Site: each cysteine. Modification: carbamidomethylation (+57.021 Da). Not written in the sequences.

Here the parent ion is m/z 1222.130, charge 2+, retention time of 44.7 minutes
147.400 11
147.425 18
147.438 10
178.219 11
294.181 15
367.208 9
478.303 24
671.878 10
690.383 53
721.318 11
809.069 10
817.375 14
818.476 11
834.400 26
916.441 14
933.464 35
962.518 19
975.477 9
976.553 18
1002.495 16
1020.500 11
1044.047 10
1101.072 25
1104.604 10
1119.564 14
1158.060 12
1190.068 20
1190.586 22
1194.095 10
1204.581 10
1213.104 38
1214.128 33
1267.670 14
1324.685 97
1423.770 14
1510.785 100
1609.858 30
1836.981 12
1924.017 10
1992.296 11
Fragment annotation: {"294.181": "y2", "478.303": "y4", "690.383": "y6", "721.318": "b6", "817.375": "b7-NH3", "818.476": "y7", "834.400": "b7", "916.441": "b8-NH3", "933.464": "b8", "962.518": "y18++", "976.553": "y9", "1002.495": "b9-H2O", "1020.500": "b9", "1044.047": "y19++", "1101.072": "y20++", "1104.604": "y10", "1119.564": "b10", "1267.670": "y11", "1324.685": "y12", "1423.770": "y13", "1510.785": "y14", "1609.858": "y15", "1836.981": "y17", "1924.017": "y18"}
Best match: LENYSNLVSVGYQASKPDALFK - 99%
Modifications: none
Molecular formula: C111H171N27O35
Bond coverage: 16 of 21
Residues whose order the peaks leave open: L1-E2, A14-S15, P17-D18, A19-L20, F21-K22

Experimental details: The sample: run type: standard. The fragmentation method was HCD. Source: synthetic peptides.